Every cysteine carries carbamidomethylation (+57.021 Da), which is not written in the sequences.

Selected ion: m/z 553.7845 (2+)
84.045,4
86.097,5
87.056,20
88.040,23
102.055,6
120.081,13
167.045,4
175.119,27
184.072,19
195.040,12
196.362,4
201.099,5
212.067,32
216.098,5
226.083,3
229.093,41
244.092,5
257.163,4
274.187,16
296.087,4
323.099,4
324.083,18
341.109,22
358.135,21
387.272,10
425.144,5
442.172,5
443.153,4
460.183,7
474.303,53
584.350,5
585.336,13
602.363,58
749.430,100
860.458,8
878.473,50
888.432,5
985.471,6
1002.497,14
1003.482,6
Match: NNEFQSLVR 0.99
PTMs: none | Chemical formula: C47H75N15O16 | Monoisotopic mass: 1105.5516 Da | Precursor mass error: +2.6 ppm | Matched intensity: 79% | Cleavages seen: 7 of 8 | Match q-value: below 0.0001 | Precursor neutral mass: 1105.554 Da
Matched peaks:
84.045,4 <imm E-18>
86.097,5 <imm L/I>
87.056,20 <a1>
88.040,23 <?>
102.055,6 <imm E>
120.081,13 <imm F>
167.045,4 <?>
175.119,27 <y1>
184.072,19 <?>
195.040,12 <?>
196.362,4 <?>
201.099,5 <a2>
212.067,32 <b2-17>
216.098,5 <internal QS>
226.083,3 <internal NE-18>
229.093,41 <b2>
244.092,5 <internal NE>
257.163,4 <y2-17>
274.187,16 <y2>
296.087,4 <?>
323.099,4 <?>
324.083,18 <?>
341.109,22 <b3-17>
358.135,21 <b3>
387.272,10 <y3>
425.144,5 <?>
442.172,5 <?>
443.153,4 <?>
460.183,7 <?>
474.303,53 <y4>
584.350,5 <y5-18>
585.336,13 <y5-17>
602.363,58 <y5>
749.430,100 <y6>
860.458,8 <y7-18>
878.473,50 <y7>
888.432,5 <?>
985.471,6 <?>
1002.497,14 <?>
1003.482,6 <?>

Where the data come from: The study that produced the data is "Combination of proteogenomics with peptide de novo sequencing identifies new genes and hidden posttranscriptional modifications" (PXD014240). This one is from Sordaria macrospora. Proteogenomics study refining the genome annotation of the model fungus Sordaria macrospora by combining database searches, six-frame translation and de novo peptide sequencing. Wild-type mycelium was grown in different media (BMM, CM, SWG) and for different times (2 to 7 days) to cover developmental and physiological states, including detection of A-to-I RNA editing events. Experimental condition: strain: R19027 (wild type); genotype: wild type; genome: PRJNA391581; material: mycelium; time: 7 days; medium: BMM liquid medium; method: trypsin digestion, pH 8. Proteolysis was carried out with trypsin.